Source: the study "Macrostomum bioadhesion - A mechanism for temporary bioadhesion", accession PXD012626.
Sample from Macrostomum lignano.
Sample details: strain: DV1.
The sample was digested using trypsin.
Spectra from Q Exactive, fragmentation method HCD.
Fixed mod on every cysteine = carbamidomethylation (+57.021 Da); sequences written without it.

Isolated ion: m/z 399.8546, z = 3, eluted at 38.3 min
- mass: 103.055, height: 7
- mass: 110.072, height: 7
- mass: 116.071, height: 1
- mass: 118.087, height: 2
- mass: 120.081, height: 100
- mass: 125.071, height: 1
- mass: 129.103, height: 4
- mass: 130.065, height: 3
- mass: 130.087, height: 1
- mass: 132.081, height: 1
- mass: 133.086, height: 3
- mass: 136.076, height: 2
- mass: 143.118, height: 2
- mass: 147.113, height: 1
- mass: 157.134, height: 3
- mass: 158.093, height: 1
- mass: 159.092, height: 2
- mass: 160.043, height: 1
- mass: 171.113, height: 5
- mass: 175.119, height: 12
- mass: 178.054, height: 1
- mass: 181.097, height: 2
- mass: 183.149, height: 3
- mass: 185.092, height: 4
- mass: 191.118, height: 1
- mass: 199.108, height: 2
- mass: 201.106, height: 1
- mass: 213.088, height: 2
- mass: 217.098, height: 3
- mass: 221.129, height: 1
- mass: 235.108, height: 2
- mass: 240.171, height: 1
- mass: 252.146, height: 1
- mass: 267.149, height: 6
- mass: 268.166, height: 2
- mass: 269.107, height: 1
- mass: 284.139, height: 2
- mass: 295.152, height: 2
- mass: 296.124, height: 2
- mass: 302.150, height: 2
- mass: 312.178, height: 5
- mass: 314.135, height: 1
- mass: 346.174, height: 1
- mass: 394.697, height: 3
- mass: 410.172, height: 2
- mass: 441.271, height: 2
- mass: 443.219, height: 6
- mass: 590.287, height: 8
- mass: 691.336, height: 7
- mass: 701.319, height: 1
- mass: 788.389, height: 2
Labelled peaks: 175.119 -> y1, 312.178 -> y2, 443.219 -> y3, 590.287 -> y4, 691.336 -> y5, 346.174 -> y5^2+, 788.389 -> y6, 394.697 -> y6^2+, 410.172 -> b3, 158.093 -> y1-NH3, 295.152 -> y2-NH3, 267.149 -> a2, 171.113 -> internal PT-CO, 181.097 -> internal PT-H2O, 185.092 -> internal DP-CO, 199.108 -> internal PT, 213.088 -> internal DP, 269.107 -> internal MH, 296.124 -> internal DPT-H2O, 314.135 -> internal DPT, 110.072 -> immonium H, 120.081 -> immonium F
Ranking:
- FFDPTFMHR	99%
Molecular formula: C57H76N14O13S
Monoisotopic mass: 1196.5437 Da
Intensity explained: 76%
Cleavages seen: 6 of 8
From protein: Ig-like domain-containing protein (A0A1I8I158)
Location: 100-108
Specificity: one end was not made by the enzyme
Stretches of unproven order: F1-D3